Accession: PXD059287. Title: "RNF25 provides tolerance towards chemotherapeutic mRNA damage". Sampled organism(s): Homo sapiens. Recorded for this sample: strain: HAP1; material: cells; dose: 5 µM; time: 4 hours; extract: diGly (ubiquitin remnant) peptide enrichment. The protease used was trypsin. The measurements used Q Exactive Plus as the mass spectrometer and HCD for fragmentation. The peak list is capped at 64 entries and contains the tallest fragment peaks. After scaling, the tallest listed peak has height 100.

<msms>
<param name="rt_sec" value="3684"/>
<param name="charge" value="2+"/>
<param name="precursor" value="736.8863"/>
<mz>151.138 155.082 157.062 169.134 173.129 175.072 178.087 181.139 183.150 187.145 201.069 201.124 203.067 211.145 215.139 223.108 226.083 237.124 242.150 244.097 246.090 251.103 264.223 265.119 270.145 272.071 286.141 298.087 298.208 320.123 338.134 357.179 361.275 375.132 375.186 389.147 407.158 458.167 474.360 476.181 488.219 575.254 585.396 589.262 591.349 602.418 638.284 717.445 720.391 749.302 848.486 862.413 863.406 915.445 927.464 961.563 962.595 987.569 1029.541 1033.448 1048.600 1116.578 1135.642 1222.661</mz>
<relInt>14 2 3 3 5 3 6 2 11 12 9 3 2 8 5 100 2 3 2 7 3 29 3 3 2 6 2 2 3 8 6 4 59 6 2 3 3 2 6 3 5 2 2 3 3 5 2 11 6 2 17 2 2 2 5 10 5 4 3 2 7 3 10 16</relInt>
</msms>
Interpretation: SYSSSLMDQIPIK[+4.0251] - secure
Mods: a SILAC label on K13; Monoisotopic mass: 1471.7530 Da; Intensity explained: 73%; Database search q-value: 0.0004; Protein: Integrator complex subunit 2 (INTS2, Q9H0H0); Position in protein: 678-690; Precursor neutral mass: 1471.758 Da; Stretches of unproven order: S1-Y2
Explained peaks: 223.108: a(2), 361.275: y(3), 251.103: b(2), 848.486: y(7), 1222.661: y(11), 151.138: y(1), 717.445: y(6), 183.150: int(IP-CO), 961.563: y(8), 1135.642: y(10), 320.123: b(3)-H2O, 211.145: int(IP), 1048.600: y(9), 338.134: b(3), 474.360: y(4), 375.132: int(MDQ), 173.129: int(SL-CO), 602.418: y(5), 488.219: int(LMDQ), 357.179: int(DQI), 264.223: y(2), 407.158: b(4)-H2O, 201.124: int(SL), 175.072: int(SS), 157.062: int(SS-H2O), 585.396: y(5)-NH3, 375.186: int(SSSL), 242.150: int(QI)